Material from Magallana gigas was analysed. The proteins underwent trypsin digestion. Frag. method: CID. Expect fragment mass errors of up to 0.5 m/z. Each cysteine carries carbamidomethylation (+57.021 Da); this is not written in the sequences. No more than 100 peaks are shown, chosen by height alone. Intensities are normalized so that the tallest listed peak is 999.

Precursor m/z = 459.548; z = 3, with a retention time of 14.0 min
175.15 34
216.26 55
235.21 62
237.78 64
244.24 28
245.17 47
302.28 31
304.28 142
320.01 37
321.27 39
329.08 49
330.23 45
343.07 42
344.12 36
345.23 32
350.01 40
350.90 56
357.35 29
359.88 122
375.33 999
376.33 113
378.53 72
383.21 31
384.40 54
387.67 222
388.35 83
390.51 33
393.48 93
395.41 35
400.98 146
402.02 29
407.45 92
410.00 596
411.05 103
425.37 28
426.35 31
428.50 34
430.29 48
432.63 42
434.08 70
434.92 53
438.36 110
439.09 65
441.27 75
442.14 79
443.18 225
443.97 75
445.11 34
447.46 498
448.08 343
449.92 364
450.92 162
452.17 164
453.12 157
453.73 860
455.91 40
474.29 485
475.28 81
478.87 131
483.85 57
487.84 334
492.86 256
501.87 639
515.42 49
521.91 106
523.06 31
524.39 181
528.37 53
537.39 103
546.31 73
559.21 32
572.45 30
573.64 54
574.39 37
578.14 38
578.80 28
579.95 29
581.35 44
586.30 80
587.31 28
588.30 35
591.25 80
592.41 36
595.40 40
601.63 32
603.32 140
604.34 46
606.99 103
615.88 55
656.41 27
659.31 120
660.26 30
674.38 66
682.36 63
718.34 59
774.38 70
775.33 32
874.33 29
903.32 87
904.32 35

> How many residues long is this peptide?
13 amino acid residues.

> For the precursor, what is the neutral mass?
Applying (m/z − 1.00728) × 3 yields 1375.622 Da.

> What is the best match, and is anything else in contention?
SKEEGGADEVAER
Confidence: 0.99

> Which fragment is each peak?
y1 175.15, b2 216.26, y2 304.28, y6(2+) 359.88, y3 375.33, y3 iso1 376.33, b8(2+) 387.67, b9-H2O(2+) or y9-H2O(2+) 443.18, y9(2+) or b9(2+) 452.17, prec-H2O(3+) 453.73, y4 or b4 474.29, b10-H2O(2+) 492.86, b10(2+) 501.87, b11(2+) 537.39, y11(2+) 581.35, y5-NH3 586.30, y5-NH3 iso1 587.31, b6 588.30, y5 603.32, y5 iso1 604.34, b7 659.31, b7 iso1 660.26, y6 718.34, b8 774.38, b8 iso1 775.33, b9 or y9 903.32

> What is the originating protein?
Villin-1 (CGI_10025594, K1RGK4), residues 237 to 249 (shared; other genes: 1).